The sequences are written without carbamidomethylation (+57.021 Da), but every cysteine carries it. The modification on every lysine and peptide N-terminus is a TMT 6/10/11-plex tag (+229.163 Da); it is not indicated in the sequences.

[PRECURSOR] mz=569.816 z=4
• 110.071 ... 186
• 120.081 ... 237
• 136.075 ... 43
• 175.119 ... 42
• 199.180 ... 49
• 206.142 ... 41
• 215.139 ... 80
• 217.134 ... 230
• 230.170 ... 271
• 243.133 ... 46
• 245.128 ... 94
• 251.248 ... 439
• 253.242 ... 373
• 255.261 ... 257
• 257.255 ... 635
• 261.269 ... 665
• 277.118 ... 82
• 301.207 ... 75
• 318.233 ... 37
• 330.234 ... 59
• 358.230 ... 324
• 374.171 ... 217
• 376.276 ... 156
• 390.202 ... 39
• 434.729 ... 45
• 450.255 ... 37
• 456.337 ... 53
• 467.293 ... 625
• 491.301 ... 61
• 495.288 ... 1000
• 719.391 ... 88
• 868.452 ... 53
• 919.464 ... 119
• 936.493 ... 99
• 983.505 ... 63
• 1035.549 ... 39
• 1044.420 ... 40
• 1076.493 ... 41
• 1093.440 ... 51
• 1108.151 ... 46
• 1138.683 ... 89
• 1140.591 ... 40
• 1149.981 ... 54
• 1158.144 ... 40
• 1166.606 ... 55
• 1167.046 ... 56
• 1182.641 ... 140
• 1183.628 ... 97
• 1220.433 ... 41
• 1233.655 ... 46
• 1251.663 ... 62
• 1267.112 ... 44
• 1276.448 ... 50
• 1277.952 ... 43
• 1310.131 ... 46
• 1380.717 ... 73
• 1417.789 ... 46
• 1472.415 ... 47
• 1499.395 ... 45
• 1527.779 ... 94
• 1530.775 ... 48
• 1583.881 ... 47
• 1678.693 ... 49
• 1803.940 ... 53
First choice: AGHPFEIIFVSSDRDK
Posterior probability: 99%
Mods: only the fixed ones; Chemical formula: C98[13C]8H164N24[15N]2O29; Monoisotopic mass: 2275.2367 Da; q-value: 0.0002
Identified fragments:
- 376.276: y1
- 491.301: y2
- 936.493: y6
- 1182.641: y8
- 301.207: b1
- 358.230: b2
- 495.288: b3
- 868.452: b6
- 434.729: b6^2
- 919.464: y6-NH3
- 330.234: a2
- 467.293: a3
- 374.171: PFE internal
- 390.202: FEI internal
- 110.071: imm H
- 120.081: imm F
- 230.170: whole tag

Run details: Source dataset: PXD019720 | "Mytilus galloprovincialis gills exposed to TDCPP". Taxon: Mytilus galloprovincialis. Recorded for this sample: run type: fraction series; material: gills; mixed conditions: control, solvent control (acetone) and TDCPP 10 µg/L at 7 and 28 days; extract: high pH reversed-phase peptide fraction; fraction: fraction 6. The protease here was trypsin. Data were collected on LTQ Orbitrap Elite.